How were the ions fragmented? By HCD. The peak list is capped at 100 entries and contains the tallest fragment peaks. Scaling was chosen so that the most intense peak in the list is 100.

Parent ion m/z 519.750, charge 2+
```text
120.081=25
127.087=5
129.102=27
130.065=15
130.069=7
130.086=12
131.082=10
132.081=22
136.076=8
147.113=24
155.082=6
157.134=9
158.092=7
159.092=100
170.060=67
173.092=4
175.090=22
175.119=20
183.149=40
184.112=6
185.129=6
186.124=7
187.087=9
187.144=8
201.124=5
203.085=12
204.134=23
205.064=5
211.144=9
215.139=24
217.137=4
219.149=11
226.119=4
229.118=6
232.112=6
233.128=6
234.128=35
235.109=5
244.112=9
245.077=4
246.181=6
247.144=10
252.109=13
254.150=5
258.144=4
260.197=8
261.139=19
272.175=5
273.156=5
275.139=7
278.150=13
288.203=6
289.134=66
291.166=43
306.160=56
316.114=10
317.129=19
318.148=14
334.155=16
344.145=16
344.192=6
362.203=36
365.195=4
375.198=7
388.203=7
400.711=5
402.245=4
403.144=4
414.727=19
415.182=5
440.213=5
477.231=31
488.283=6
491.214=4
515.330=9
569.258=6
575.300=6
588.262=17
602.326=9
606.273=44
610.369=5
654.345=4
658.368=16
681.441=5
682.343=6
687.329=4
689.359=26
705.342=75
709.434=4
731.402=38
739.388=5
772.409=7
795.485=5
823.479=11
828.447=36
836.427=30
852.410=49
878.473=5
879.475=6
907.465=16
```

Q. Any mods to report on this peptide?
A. Negative.

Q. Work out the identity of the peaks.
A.
ion	m/z
y_1	147.113
y_2	204.134
y_3	291.166
y_4	362.203
y_5	477.231
y_6	606.273
y_7	705.342
y_8	852.410
b_2	334.155
y_1-H2O	129.102
y_1-NH3	130.086
y_2-H2O	186.124
y_3-H2O	273.156
y_4-H2O	344.192
y_4-NH3 2+	173.092
y_6-H2O	588.262
y_7-H2O	687.329
a_2	306.160
int(EDA)	316.114
int(VED)	344.145
int(EDAS)	403.144
int(VEDA)	415.182
int(FVED)	491.214
immonium F	120.081
immonium W	159.092

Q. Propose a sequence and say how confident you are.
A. WFVEDASGK - 0.99

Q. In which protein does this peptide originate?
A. Tapasin (TAPBP, O15533), residues 28 to 36.